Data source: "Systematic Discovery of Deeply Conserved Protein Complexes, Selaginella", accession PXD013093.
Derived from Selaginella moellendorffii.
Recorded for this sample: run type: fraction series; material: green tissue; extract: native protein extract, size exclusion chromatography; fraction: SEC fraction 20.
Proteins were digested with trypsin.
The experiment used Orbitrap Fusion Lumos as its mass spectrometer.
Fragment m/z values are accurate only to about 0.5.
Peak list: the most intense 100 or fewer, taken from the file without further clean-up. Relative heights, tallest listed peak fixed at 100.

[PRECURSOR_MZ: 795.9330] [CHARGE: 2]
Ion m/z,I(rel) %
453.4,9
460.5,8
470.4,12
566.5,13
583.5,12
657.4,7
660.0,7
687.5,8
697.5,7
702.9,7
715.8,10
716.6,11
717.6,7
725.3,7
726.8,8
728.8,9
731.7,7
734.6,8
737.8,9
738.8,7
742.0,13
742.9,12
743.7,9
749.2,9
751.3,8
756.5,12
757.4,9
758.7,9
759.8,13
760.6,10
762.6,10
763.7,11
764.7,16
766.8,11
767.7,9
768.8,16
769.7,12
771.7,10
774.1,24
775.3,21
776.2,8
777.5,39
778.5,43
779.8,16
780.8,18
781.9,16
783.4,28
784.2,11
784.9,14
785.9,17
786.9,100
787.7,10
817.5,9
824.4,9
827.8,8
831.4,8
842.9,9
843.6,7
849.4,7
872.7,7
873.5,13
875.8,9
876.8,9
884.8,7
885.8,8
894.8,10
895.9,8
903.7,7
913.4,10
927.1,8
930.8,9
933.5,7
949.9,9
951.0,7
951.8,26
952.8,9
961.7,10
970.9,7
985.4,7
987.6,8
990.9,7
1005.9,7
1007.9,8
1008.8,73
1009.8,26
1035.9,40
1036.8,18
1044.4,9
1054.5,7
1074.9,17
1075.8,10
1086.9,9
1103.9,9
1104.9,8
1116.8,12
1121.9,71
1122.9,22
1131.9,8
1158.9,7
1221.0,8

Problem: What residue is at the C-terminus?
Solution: Arginine, written R.

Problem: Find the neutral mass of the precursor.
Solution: Multiplying (m/z − 1.00728) by 2 gives a neutral mass of 1589.851 Da.

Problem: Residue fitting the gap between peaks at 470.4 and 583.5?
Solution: A gap of 113.1 fits leucine or isoleucine (L/I), residue mass 113.1.

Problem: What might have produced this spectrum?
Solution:
  AANNVLGGTSFVTLAR: confident

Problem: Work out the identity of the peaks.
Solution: {"453.4": "b5-NH3", "460.5": "y4", "470.4": "b5", "566.5": "b6-NH3", "583.5": "b6", "697.5": "b8", "725.3": "y14^2+", "786.9": "prec-H2O^2+", "885.8": "b10", "894.8": "y8", "951.8": "y9", "952.8": "y9 isotope", "990.9": "y10-H2O", "1008.8": "y10", "1009.8": "y10 isotope", "1121.9": "y11", "1122.9": "y11 isotope", "1131.9": "b12", "1221.0": "y12"}

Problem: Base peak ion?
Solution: What appears at m/z 786.9 is prec-H2O^2+, namely the whole peptide after loss of water.

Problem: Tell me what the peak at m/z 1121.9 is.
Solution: Peak m/z 1121.9 -> y11: the last 11 residues (LGGTSFVTLAR), charge 1+.

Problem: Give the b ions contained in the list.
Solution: b5, b6, b8, b10 and b12.